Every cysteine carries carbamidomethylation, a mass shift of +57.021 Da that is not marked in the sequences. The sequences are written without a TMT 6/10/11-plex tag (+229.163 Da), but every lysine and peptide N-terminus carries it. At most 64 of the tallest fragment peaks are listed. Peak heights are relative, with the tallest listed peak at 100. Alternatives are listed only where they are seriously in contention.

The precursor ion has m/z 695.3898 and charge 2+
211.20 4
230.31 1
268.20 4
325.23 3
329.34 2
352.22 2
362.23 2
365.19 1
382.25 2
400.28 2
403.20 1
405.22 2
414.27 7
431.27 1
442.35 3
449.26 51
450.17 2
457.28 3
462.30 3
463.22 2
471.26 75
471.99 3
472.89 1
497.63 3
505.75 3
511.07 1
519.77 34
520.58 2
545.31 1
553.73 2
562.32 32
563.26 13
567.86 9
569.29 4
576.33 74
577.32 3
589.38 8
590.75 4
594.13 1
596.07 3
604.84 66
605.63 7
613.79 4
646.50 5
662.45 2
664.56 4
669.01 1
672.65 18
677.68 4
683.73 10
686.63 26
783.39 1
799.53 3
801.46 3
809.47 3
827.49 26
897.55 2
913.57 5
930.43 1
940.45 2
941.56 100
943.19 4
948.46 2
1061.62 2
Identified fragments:
329.34 → b1
352.22 → y3
442.35 → b2
449.26 → y4
450.17 → y4 isotope
471.26 → b6^2+
519.77 → b7^2+
563.26 → y5
576.33 → b8^2+
589.38 → b3
604.84 → b9^2+
662.45 → a4
686.63 → parent-18^2+
799.53 → a5
801.46 → y7
809.47 → b5-18
827.49 → b5
913.57 → a6
941.56 → b6
1061.62 → y9
Best candidate: VLFTHNPLGY (confidence 99%)
Modifications: only the fixed ones | Chemical formula: C64[13C]4H101N14[15N]O16 | Intensity explained: 74% | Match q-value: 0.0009 | Taxon: Paratrimastix pyriformis | Precursor neutral mass: 1388.765 Da | Peptide ends: one end was not made by the enzyme

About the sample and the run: The sample originates from Paratrimastix pyriformis. Conditions of this sample: material: cells; tmt channels: differential centrifugation subcellular fractions (LOPIT). Enzyme: trypsin. MS instrument: Orbitrap Fusion | fragmentation: CID. Fragment tolerance: 0.5 m/z.